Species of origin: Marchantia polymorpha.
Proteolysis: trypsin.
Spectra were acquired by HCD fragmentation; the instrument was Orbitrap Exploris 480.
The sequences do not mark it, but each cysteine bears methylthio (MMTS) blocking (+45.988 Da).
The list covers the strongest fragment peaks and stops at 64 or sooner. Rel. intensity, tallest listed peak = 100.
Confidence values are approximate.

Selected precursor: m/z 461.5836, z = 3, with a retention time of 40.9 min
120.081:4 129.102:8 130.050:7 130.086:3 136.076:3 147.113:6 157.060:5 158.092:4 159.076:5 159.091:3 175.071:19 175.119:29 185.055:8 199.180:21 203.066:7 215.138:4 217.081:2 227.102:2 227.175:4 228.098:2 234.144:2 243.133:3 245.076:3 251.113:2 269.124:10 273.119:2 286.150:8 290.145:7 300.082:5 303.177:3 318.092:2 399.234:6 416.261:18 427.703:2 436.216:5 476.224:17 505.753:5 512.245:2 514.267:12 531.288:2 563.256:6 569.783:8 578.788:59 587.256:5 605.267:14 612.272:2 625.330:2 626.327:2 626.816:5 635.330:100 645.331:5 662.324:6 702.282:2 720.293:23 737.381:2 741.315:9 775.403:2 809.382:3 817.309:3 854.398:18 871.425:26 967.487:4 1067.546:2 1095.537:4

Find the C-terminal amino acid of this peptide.
Arginine, R.

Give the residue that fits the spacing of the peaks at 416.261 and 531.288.
Observed 115.027, residue mass 115.027, matched to aspartate (D).

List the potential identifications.
ILERPENDLQR 99%

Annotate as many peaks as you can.
ion	m/z
y1	175.119
y2	303.177
y3	416.261
y4	531.288
y5	645.331
y7	871.425
y7 2+	436.216
y8 2+	514.267
y9 2+	578.788
y10 2+	635.330
b2	227.175
b8	967.487
y1-NH3	158.092
y2-NH3	286.150
y3-NH3	399.234
y7-NH3	854.398
y7-NH3 2+	427.703
y8-NH3 2+	505.753
y9-H2O 2+	569.783
y10-H2O 2+	626.327
y10-NH3 2+	626.816
a2	199.180
int(LE-CO)	215.138
int(PE)	227.102
int(LE)	243.133
int(ERPE)	512.245

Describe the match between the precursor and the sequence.
By calculation the m/z is 461.5844, which means an error of -1.7 ppm.

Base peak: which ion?
mz=635.330; ion=y10 2+; description=the last 10 residues (LERPENDLQR), charge 2+

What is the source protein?
non-specific serine/threonine protein kinase (AXG93_3818s1130, A0A176VJK3), residues 158 to 168 (shared; other genes: 1).

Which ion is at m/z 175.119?
The peak at m/z 175.119 belongs to y1, i.e. the last residue (R), charge 1+.